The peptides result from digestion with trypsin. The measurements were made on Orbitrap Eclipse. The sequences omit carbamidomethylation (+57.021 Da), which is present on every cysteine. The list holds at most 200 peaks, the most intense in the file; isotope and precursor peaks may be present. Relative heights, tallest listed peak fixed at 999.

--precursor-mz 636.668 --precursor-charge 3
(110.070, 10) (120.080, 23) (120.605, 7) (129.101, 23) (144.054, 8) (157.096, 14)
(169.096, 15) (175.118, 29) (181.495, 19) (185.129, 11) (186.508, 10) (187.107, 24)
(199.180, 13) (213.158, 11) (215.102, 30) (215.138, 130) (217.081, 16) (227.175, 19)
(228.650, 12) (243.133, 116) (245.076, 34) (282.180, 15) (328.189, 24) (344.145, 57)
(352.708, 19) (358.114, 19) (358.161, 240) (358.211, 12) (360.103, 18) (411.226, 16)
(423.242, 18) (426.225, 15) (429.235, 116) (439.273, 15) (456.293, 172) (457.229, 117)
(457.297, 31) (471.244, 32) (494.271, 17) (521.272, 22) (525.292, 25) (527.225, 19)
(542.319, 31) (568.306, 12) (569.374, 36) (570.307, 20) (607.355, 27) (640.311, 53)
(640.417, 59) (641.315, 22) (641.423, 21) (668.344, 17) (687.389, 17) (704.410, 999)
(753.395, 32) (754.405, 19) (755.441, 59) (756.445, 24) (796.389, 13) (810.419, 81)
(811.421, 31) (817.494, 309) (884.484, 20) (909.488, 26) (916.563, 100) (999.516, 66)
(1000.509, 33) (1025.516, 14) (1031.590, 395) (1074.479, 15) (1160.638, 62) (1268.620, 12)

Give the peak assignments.
456.293 y4; 810.419 b7; 999.516 y9; 640.417 y6; 755.441 y7; 640.311 b5; 569.374 y5; 753.395 b6; 811.421 b7 iso1; 457.297 y4 iso1; 175.118 y1; 909.488 b8; 756.445 y7 iso1; 641.315 b5 iso1; 641.423 y6 iso1; 884.484 y8; 754.405 b6 iso1; 527.225 b4; 439.273 y4-17; 228.650 y4^2; 110.070 immonium H

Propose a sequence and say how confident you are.
HM(+15.99)LELLGVDEDALPALR
Match confidence: confident, 99%

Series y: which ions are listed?
y1, y4, y5, y6, y7, y8 and y9.